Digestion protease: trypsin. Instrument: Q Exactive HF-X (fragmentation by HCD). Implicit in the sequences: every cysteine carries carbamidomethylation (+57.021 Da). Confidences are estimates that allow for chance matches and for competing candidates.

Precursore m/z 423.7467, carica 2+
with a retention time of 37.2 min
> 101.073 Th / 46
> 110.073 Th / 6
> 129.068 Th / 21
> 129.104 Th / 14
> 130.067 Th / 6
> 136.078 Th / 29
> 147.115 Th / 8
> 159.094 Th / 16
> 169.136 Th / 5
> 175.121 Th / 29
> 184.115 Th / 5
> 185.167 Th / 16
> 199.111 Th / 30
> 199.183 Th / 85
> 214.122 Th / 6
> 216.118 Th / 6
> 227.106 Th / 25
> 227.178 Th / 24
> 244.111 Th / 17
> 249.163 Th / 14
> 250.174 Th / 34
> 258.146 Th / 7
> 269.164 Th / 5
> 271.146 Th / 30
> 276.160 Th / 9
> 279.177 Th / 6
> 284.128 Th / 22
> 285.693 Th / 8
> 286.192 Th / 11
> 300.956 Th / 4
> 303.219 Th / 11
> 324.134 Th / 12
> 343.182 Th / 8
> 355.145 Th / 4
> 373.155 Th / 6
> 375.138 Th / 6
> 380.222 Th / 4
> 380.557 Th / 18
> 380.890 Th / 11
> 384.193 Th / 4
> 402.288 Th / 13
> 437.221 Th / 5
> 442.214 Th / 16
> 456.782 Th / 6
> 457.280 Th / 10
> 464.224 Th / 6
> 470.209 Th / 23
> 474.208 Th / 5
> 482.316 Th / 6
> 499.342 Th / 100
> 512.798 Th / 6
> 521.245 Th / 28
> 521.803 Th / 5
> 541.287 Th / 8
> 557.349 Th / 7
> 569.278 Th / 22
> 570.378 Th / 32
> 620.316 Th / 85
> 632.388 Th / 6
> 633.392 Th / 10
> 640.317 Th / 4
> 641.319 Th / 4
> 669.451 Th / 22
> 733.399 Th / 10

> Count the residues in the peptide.
8 residues in total.

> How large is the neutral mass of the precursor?
First m/z − 1.00728, then × 2: 845.479 Da.

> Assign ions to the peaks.
199.183 -> a2, 620.316 -> y6, 521.245 -> y5, 227.178 -> b2, 129.104 -> y1-H2O, 733.399 -> y7, 276.160 -> y2, 147.115 -> y1, 258.146 -> y2-H2O, 464.224 -> y4, 375.138 -> internal GGME, 214.122 -> internal VGG

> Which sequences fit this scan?
LIVGGMEK (0.99)
Further peaks fit a co-eluting peptide: GAPEGWVAPVKR, charge 3, m/z 422.91; its peaks: 129.068 -> b2, 175.121 -> y1, 303.219 -> y2, 402.288 -> y3, 499.342 -> y4, 570.378 -> y5, 669.451 -> y6